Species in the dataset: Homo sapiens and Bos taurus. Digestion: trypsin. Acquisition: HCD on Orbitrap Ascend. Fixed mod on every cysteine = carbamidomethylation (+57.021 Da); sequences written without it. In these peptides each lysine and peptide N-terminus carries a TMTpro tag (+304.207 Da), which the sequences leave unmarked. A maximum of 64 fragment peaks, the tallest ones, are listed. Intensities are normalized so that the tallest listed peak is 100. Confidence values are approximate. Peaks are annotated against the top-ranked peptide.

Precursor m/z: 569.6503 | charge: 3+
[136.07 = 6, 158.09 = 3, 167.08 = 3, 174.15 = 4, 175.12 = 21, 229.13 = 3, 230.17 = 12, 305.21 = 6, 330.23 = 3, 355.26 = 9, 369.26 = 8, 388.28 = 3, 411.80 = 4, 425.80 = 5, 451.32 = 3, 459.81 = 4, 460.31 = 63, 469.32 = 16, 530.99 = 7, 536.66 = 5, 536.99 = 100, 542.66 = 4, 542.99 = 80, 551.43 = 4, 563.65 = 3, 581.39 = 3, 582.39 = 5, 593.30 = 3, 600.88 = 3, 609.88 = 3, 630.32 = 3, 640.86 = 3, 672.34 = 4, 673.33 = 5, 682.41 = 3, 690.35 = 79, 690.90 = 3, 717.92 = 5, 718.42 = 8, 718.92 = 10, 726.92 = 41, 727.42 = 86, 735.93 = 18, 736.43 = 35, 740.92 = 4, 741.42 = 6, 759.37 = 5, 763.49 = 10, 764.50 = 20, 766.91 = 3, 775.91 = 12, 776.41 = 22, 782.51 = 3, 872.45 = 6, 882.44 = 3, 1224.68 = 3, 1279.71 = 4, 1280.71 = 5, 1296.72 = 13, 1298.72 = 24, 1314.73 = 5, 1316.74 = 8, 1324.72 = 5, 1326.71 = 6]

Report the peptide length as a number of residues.
Residues: 9.

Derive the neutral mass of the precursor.
Multiplying (m/z − 1.00728) by 3 gives a neutral mass of 1705.929 Da.

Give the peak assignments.
536.99: parent-H3PO4+++
690.35: y6
460.31: b3-H3PO4++
1298.72: b6
175.12: y1
369.26: b1++
872.45: y8-H3PO4
136.07: imm. Y
305.21: intact tag
425.80: b2++
1280.71: b6-H2O
759.37: y7-H3PO4
673.33: y6-NH3
672.34: y6-H2O
682.41: b7-H3PO4++
563.65: parent-H2O+++
229.13: y2-NH3
593.30: y5
158.09: y1-NH3
600.88: b6-H3PO4++
640.86: b6-H2O++

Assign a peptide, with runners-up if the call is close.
{"KIS(+79.97)PPSYAR": "99%"}

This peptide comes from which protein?
CLK4-associating serine/arginine rich protein (CLASRP, Q8N2M8, Homo sapiens), residues 283 to 291; number of other genes with the same peptide: 1.

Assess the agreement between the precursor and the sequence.
Taking 569.6544 as the calculated m/z, the error equals -7.2 ppm.

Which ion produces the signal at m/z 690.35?
For m/z 690.35, the assignment is y6: the last 6 residues (PPSYAR), charge 1+.

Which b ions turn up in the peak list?
b1, b2 and b6.